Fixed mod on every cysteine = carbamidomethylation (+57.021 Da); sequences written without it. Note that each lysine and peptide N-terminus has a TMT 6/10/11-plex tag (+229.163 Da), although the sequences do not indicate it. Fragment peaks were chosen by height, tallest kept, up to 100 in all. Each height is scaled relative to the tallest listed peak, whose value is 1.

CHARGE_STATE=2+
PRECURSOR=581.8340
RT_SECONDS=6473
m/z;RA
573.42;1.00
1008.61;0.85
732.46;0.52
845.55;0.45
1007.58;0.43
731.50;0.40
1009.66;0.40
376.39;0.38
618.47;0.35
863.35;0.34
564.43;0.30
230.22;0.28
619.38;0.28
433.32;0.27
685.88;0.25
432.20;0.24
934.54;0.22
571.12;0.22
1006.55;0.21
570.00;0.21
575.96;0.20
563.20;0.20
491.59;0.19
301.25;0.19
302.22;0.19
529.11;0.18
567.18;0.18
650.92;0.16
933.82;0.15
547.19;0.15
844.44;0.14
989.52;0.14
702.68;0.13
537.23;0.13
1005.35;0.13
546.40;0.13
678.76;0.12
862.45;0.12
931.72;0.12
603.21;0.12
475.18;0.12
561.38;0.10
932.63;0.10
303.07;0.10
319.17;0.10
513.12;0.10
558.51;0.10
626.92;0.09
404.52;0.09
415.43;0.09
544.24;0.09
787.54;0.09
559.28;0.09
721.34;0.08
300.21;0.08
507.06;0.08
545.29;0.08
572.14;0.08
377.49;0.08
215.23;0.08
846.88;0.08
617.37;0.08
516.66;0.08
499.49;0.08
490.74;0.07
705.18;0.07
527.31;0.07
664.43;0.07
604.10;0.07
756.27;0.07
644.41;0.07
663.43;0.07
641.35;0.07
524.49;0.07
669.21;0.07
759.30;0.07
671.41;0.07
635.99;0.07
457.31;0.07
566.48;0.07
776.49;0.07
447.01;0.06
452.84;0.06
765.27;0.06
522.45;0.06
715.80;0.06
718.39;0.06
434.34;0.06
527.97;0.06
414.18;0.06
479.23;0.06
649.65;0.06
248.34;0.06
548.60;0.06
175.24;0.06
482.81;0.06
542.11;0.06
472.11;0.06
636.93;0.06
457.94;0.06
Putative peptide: AMWLISGR (0.99)
Molecular formula: C50[13C]4H88N13[15N]O12S; Error: +0.3 ppm; Explained intensity: 12%; Bonds covered: 6 of 7; Measured neutral mass: 1161.653 Da
Fragment annotation:
- y1, 175.24
- y3, 319.17
- y6, 731.50
- y7, 862.45
- b1, 301.25
- b3, 618.47
- b6, 931.72
- y2-NH3, 215.23
- y5-H2O, 527.31
- b2 or y4, 432.20
- b5 or y7-H2O, 844.44

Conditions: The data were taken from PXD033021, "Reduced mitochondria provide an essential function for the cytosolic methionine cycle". Organism of origin: Paratrimastix pyriformis. Sample conditions: material: cells; tmt channels: differential centrifugation subcellular fractions (LOPIT). Enzyme used for proteolysis: trypsin. Spectra from Orbitrap Fusion, fragmentation method CID. MS2 resolution: low (0.5 m/z tolerance).